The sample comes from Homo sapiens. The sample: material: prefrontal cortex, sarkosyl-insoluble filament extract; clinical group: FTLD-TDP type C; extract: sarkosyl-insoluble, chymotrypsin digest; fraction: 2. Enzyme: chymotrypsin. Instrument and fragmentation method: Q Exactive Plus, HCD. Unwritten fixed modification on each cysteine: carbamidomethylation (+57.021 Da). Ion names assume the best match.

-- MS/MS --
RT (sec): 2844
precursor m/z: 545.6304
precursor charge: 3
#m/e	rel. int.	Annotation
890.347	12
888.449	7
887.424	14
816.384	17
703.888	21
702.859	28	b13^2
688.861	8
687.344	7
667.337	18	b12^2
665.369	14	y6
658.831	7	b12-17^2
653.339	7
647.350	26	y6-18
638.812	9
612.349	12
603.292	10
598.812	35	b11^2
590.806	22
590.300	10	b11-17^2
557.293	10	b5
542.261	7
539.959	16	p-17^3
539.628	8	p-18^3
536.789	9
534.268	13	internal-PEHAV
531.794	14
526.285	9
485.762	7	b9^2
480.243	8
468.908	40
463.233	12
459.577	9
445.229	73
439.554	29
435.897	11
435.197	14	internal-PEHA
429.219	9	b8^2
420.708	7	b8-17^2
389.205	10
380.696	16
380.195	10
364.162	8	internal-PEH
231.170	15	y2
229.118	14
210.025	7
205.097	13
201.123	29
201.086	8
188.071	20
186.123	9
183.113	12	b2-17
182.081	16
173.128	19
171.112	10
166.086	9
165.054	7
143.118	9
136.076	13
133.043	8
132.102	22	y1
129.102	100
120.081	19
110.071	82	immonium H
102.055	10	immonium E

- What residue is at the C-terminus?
  Leucine or isoleucine, written L/I.

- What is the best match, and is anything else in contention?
  #1 KAEVEGKDLPEHAVL [almost certain]

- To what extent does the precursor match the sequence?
  The calculated value is m/z 545.6298, and the resulting error is +1.1 ppm.

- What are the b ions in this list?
  b5, b8, b9, b11, b12 and b13.

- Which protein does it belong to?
  Heterogeneous nuclear ribonucleoprotein U (HNRNPU, Q00839), residues 620 to 634.

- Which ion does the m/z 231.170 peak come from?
  The peak at m/z 231.170 comes from y2, that is, the last 2 residues (VL), charge 1+.